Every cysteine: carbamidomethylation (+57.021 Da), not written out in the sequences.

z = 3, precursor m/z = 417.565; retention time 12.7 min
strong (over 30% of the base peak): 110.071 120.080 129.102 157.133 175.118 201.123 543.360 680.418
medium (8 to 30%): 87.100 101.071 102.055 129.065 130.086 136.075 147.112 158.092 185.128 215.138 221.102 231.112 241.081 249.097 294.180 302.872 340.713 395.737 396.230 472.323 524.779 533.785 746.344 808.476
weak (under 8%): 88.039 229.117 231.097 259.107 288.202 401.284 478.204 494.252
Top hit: AIEEQHAALLR - 0.99
Molecular formula: C54H91N17O17
Cleavages seen: 8 of 10
Protein: Spectrin alpha chain, erythrocytic 1 (Spta1, P08032)
Organism: Mus musculus
Neutral mass: 1249.673 Da
Order not fixed by the main ion series: A1-I2
Fragment assignments: 101.071 -> immonium Q, 102.055 -> immonium E, 110.071 -> immonium H, 157.133 -> a2, 158.092 -> y1-NH3, 175.118 -> y1, 185.128 -> b2, 288.202 -> y2, 340.713 -> y6++, 396.230 -> y7-NH3++, 401.284 -> y3, 472.323 -> y4, 524.779 -> y9-H2O++, 533.785 -> y9++, 543.360 -> y5, 680.418 -> y6, 808.476 -> y7

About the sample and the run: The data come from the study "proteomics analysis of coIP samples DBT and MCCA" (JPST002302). In terms of species, the sample is from Mus musculus. Conditions of this sample: genotype: wild type; treatment: anti-MCCA antibody pull-down. Digested with trypsin. How were the spectra acquired? On Q Exactive, using HCD.